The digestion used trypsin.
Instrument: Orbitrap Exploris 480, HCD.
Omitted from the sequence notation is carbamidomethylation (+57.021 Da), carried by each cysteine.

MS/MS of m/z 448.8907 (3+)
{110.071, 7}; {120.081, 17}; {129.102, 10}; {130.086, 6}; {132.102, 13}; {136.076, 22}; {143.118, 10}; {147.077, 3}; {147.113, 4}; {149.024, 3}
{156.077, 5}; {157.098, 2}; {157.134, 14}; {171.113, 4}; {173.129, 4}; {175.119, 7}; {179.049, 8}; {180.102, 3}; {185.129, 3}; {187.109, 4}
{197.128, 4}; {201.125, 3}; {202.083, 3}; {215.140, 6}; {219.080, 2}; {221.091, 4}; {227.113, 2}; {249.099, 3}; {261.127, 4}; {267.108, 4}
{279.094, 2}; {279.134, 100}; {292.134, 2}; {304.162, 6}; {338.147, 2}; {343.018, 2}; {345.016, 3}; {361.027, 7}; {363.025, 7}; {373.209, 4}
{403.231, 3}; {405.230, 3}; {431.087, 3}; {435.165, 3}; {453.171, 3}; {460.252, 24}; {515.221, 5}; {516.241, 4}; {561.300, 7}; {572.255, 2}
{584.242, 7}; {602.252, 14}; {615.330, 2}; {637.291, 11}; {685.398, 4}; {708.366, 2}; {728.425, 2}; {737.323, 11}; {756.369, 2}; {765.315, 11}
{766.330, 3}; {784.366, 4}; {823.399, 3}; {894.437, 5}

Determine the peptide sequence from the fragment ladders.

Converting the precursor at m/z 448.8907 (3+) to neutral mass gives 1343.650 Da.

The y ladder begins at 19.018 (water plus a proton) and is read from the C-terminus:
y1 175.119: +156.101 = R
y2 304.162: +129.043 = E
y3 403.231: +99.069 = V
y4 460.252: +57.021 = G
y5 561.300: +101.048 = T
y6 708.366: +147.066 = F
y7 823.399: +115.033 = D
y8 894.437: +71.038 = A
Last y -> MH+ (whole peptide): 450.22 = a gap, not read here

Beginning at a proton (1.007), read the b ions from the N-terminus:
b2 185.129: +184.122 = a gap that could be A + L/I
b(n) 637.291: +452.162 = a gap, not read here
b(n) 784.366: +147.075 = F

Across the two ladders, b 185.129 to the complement of y 894.437: 266.10 = a gap that could be E + H

That gives (184.122 Da)(266.10 Da)ADFTGVER; these steps do not settle the rest.

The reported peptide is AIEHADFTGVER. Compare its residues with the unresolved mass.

The gap of 184.122 is AI, calculated 184.121.
The gap of 266.10 is EH, calculated 266.102.
Calculated mass 1343.647 Da; observed 1343.650 Da.

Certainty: 0.99
Fragment matches: {"110.071": "H immonium", "120.081": "F immonium", "157.134": "a2", "175.119": "y1", "185.129": "b2", "304.162": "y2", "338.147": "internal EHA", "403.231": "y3", "453.171": "internal EHAD", "460.252": "y4", "516.241": "y9²⁺", "561.300": "y5", "572.255": "y10-NH3²⁺", "637.291": "b6", "708.366": "y6", "756.369": "a7", "784.366": "b7", "823.399": "y7", "894.437": "y8"}